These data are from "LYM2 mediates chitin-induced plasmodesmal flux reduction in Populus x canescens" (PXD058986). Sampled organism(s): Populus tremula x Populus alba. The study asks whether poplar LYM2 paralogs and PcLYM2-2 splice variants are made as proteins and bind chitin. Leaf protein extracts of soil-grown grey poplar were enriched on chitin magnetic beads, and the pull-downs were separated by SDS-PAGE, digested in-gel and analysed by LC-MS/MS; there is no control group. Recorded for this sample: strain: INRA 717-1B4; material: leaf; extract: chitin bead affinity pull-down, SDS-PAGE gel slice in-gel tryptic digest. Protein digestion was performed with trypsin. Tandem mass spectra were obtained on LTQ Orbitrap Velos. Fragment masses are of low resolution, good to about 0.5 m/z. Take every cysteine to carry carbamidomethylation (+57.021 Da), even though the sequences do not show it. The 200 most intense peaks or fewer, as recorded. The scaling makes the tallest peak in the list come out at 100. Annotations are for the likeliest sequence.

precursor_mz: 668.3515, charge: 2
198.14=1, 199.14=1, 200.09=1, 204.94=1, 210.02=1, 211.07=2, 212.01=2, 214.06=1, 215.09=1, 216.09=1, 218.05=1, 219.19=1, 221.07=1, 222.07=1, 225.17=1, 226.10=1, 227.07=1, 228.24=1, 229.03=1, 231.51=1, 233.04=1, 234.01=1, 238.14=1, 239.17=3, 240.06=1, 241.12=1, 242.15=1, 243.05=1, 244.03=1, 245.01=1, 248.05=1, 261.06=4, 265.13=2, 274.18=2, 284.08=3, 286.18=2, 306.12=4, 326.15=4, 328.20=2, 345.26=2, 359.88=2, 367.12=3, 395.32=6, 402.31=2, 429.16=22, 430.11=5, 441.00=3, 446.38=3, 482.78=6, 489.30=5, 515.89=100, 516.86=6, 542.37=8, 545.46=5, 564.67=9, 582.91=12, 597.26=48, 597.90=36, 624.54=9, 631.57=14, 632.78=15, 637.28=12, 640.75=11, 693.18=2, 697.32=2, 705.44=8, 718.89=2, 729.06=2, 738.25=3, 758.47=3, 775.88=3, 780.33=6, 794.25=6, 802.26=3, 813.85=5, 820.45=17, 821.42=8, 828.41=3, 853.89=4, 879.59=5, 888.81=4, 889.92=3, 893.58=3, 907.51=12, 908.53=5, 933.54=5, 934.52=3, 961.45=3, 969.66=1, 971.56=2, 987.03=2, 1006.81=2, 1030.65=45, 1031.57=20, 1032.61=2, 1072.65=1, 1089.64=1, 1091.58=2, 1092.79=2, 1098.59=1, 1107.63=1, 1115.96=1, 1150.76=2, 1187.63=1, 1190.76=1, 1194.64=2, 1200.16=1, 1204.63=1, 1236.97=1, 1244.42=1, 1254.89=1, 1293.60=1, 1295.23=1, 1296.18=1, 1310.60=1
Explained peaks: y4 at 429.16; y5 +I at 542.37; y6 +Y at 705.44; y7 +D at 820.45; y8 +I at 933.54; y9 +P at 1030.65; y9(2+) at 515.89; y10(2+) +Y at 597.26; y11(2+) +A at 632.78; b3 +AAY at 306.12; b8 at 907.51; a8 at 879.59; y4+i at 430.11; y7+i at 821.42; b8+i at 908.53; y8+i at 934.52; y9+i at 1031.57
Top candidate: AAYPIDYIPNAK (firm, 99%)
Modifications: none | Chemical formula: C63H94N14O18 | Error: +1.0 ppm | Explained intensity: 54% | Cleavages seen: 8 of 11 | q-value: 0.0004 | Protein match: phosphoenolpyruvate carboxykinase (ATP) (POPTR_002G107700, B9GN56) | Neutral mass: 1334.688 Da